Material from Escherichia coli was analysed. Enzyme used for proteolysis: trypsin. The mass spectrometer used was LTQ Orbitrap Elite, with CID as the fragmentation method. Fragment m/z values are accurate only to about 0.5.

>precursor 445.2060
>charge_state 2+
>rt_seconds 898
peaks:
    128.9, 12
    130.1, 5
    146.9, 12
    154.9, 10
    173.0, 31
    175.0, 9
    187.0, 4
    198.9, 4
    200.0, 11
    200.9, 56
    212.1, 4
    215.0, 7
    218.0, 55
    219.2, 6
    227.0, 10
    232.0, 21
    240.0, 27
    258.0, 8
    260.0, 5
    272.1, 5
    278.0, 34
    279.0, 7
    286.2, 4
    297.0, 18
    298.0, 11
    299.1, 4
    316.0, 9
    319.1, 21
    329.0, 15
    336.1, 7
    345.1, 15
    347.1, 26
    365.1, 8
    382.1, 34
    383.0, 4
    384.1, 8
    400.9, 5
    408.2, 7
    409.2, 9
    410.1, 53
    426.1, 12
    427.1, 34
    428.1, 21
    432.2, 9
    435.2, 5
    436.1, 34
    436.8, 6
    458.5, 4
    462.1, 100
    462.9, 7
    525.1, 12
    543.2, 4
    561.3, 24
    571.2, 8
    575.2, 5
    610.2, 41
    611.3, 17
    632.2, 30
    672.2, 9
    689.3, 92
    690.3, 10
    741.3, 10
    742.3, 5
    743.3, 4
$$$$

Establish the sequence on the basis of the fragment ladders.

Precursor: m/z 445.2060; charge: 2+; neutral mass: 888.397 Da.

y ladder from the C-terminus, baseline water + proton = 19.018:
y1 175.0: +156.0 = R
y2 232.0: +57.0 = G
y3 347.1: +115.1 = D
y4 462.1: +115.0 = D
y5 575.2: +113.1 = L/I
y6 632.2: +57.0 = G
From the end of the y ladder to the whole peptide (MH+): 257.2 = a gap that could be A + W, or C(+57.02) + P, or E + K/Q, or R + T

Reading the b ions from the N-terminus, with a proton (1.007) as the start:
b2 258.0: +257.0 = a gap that could be A + W, or C(+57.02) + P, or E + K/Q, or R + T
b? 543.2: +285.2 = a gap that could be E + R, or V + W
Last b ion to whole peptide (MH+, less water): 328.2 = a gap, not read here

Putting the steps together: <gap 257.0>GLDDGR. This is not a full sequence. Each L may be isoleucine.

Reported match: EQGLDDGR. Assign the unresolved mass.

Gap 257.0 -> EQ (257.101)
Total: 888.394 Da calculated, 888.397 Da from the precursor.

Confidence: 0.99
Peak annotations: 175.0 (y1) | 215.0 (y2-NH3) | 232.0 (y2) | 240.0 (b2-H2O) | 258.0 (b2) | 297.0 (b3-H2O) | 329.0 (y3-H2O) | 347.1 (y3) | 410.1 (b4-H2O) | 436.1 (precursor-H2O++) | 462.1 (y4) | 462.9 (y4 13C) | 525.1 (b5-H2O) | 543.2 (b5) | 575.2 (y5) | 632.2 (y6)